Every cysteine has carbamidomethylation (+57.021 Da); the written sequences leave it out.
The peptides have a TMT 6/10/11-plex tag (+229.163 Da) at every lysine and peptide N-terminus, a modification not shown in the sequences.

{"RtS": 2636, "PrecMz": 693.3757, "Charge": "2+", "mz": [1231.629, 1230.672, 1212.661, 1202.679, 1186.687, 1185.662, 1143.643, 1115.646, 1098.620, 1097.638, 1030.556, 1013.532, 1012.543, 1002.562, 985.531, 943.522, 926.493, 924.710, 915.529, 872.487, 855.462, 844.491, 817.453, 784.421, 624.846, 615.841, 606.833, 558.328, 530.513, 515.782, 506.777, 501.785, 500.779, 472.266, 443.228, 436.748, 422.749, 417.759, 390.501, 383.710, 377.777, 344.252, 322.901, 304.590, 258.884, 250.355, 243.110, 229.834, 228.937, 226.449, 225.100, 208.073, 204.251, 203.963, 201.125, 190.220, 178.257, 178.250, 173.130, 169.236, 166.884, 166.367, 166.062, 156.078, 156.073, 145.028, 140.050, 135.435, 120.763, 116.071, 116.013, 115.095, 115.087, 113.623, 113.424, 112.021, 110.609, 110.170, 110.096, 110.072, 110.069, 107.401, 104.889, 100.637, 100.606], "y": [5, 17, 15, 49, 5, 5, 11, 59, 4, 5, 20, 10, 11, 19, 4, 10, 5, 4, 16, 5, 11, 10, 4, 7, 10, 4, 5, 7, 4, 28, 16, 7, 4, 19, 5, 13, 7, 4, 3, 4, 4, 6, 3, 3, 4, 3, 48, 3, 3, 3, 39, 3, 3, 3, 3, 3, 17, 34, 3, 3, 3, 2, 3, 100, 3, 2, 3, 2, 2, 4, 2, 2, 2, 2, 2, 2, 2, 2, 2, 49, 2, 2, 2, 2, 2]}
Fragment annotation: [(156.078, "y1 +H"), (243.110, "y2 +S"), (443.228, "y4 +SL"), (872.487, "b6"), (436.748, "b6++"), (943.522, "b7 +A"), (472.266, "b7++"), (1030.556, "b8 +S"), (515.782, "b8++"), (1143.643, "b9 +L"), (1230.672, "b10 +S"), (615.841, "b10++"), (225.100, "y2-H2O"), (784.421, "b5-NH3"), (855.462, "b6-NH3"), (926.493, "b7-NH3"), (1012.543, "b8-H2O"), (1013.532, "b8-NH3"), (506.777, "b8-H2O++"), (1212.661, "b10-H2O"), (606.833, "b10-H2O++"), (844.491, "a6"), (915.529, "a7"), (1002.562, "a8"), (1115.646, "a9"), (1202.679, "a10"), (173.130, "int(SL-CO)"), (201.125, "int(SL)"), (110.072, "immonium H")]
Likeliest peptide: REAQSAASLSH (secure)
Modified residues: only the fixed ones
Mass error: +7.7 ppm
Neutral mass: 1384.737 Da
Order not fixed by the main ion series: R1-A6

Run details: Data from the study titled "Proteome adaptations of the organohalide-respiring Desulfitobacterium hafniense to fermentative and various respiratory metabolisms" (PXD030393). Organism(s): Desulfitobacterium hafniense DCB-2. Recorded for this sample: strain: DCB-2; material: cells; extract: OFF-Gel peptide fraction; fraction: 10. Digestion: trypsin. Instrument used: Orbitrap Fusion Lumos. Fragmentation used: HCD.